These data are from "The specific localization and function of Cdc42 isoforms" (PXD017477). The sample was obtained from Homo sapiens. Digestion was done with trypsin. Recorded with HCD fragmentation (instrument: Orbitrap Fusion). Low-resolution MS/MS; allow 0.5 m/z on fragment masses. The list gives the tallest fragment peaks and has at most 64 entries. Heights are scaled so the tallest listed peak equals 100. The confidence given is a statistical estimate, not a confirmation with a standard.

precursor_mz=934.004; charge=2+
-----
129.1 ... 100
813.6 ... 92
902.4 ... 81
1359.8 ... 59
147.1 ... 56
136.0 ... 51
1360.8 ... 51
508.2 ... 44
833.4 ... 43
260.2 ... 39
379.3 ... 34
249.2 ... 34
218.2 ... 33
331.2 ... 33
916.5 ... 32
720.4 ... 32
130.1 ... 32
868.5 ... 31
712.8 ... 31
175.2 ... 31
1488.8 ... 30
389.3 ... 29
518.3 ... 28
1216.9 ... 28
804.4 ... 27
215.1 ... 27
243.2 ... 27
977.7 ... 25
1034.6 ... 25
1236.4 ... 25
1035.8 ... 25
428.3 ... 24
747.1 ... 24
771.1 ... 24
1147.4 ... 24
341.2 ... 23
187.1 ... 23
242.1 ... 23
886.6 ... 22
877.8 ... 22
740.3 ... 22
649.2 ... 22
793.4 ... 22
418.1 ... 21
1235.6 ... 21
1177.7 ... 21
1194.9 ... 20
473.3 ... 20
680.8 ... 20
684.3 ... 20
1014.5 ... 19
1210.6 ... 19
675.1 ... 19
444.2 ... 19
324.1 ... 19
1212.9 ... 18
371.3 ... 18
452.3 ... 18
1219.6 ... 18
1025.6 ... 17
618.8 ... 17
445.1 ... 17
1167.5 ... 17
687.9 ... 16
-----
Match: LQHEGKELVIAMEELK
Chance of being right: 0.99
Modifications: none | Theoretical neutral mass: 1865.9921 Da | Matched intensity: 41% | Backbone bonds with an ion: 10 of 15 | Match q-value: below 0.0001 | From protein: Exocyst complex component 6B (EXOC6B, Q9Y2D4) | Species: Homo sapiens | Stretches of unproven order: L1-Q2, G5-V9
Annotation:
147.1	y(1)
260.2	y(2)
389.3	y(3)
518.3	y(4)
649.2	y(5)
720.4	y(6)
833.4	y(7)
1359.8	y(12)
1488.8	y(13)
813.6	y(14)++
242.1	b(2)
379.3	b(3)
508.2	b(4)
1034.6	b(9)
129.1	y(1)-H2O
243.2	y(2)-NH3
371.3	y(3)-H2O
804.4	b(7)-H2O
1360.8	y(12) M+1